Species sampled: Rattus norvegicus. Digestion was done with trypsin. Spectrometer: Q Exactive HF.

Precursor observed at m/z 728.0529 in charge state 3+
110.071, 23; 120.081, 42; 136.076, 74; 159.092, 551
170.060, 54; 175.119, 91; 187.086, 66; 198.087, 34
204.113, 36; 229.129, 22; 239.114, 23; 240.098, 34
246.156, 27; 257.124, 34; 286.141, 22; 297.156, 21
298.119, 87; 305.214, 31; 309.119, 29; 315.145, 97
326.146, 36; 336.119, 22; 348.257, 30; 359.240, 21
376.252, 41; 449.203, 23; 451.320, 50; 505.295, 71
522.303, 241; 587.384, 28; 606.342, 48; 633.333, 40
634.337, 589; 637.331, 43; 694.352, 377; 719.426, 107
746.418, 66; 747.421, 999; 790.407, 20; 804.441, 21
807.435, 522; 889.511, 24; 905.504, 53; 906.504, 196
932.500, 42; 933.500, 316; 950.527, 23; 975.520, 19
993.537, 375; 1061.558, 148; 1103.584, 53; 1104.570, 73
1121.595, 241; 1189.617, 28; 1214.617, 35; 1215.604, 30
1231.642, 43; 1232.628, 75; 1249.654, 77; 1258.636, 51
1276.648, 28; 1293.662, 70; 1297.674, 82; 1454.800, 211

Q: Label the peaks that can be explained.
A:
* 175.12 = y1 +R
* 246.16 = y2 +A
* 359.24 = y3 +L
* 522.30 = y4 +Y
* 637.33 = y5 +D
* 694.35 = y6 +G
* 807.44 = y7 +I
* 906.50 = y8 +V
* 993.54 = y9 +S
* 1121.60 = y10 +Q
* 1249.65 = y11 +Q
* 376.25 = b1 +(tmtpro)-A
* 505.30 = b2 +E
* 634.34 = b3 +E
* 747.42 = b4 +I
* 933.50 = b5 +W
* 1061.56 = b6 +Q
* 1189.62 = b7 +Q
* 1276.65 = b8 +S
* 229.13 = y2-NH3
* 790.41 = y7-NH3
* 975.52 = y9-H2O
* 1103.58 = y10-H2O
* 1104.57 = y10-NH3
* 1231.64 = y11-H2O
* 1232.63 = y11-NH3
* 1258.64 = b8-H2O
* 348.26 = a1
* 606.34 = a3
* 719.43 = a4
* 905.50 = a5
* 257.12 = int. QQ
* 286.14 = int. IGD
* 315.15 = int. WQ
* 336.12 = int. GDY
* 449.20 = int. IGDY
* 136.08 = Y immonium
* 159.09 = W immonium
* 305.21 = cleaved tag

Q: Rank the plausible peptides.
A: {"(tmtpro)-AEEIWQQSVIGDYLAR": 0.99}

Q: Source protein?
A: Nucleolar transcription factor 1 (Ubtf, P25977), residues 488 to 503.

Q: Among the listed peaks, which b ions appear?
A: b1, b2, b3, b4, b5, b6, b7 and b8.

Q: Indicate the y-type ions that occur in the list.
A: y1, y2, y3, y4, y5, y6, y7, y8, y9, y10 and y11.